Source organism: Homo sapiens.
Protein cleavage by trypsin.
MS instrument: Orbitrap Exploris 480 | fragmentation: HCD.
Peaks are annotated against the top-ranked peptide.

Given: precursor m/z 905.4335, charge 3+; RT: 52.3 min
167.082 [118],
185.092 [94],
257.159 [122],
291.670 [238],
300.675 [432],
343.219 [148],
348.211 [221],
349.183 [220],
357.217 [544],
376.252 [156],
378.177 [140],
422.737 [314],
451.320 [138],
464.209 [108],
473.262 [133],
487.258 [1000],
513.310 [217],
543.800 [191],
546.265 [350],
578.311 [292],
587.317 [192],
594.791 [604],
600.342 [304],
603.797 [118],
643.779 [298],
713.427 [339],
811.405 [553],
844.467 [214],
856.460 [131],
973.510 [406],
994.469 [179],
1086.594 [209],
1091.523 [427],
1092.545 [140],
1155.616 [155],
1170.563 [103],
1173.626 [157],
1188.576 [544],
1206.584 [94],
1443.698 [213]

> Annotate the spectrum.
y(3) = 349.183, y(4) = 464.209, y(7) = 811.405, y(12)++ = 643.779, b(1) = 376.252, b(2) = 513.310, b(2)++ = 257.159, b(3) = 600.342, b(3)++ = 300.675, b(4) = 713.427, b(4)++ = 357.217, b(5) = 844.467, b(5)++ = 422.737, b(6) = 973.510, b(6)++ = 487.258, b(7) = 1086.594, b(7)++ = 543.800, b(8) = 1173.626, b(8)++ = 587.317, y(10)-H3PO4 = 994.469, y(11)-H3PO4 = 1091.523, y(11)-H3PO4++ = 546.265, y(12)-H3PO4 = 1188.576, y(12)-H3PO4++ = 594.791, y(15)-H3PO4 = 1443.698, b(3)-H2O++ = 291.670, b(4)-H2O++ = 348.211, b(8)-H2O = 1155.616, b(8)-H2O++ = 578.311, internal SP-H2O = 167.082, internal SP = 185.092

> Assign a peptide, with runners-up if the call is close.
1. [+304.2071]-AHSLMELSPSAPPGGS[+79.9663]PHLDSSR (prob. 99%)

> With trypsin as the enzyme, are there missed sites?
The peptide contains none.

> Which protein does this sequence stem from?
Stromal interaction molecule 1 (STIM1, Q13586), residues 593 to 615.

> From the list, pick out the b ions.
b1, b2, b3, b4, b5, b6, b7 and b8.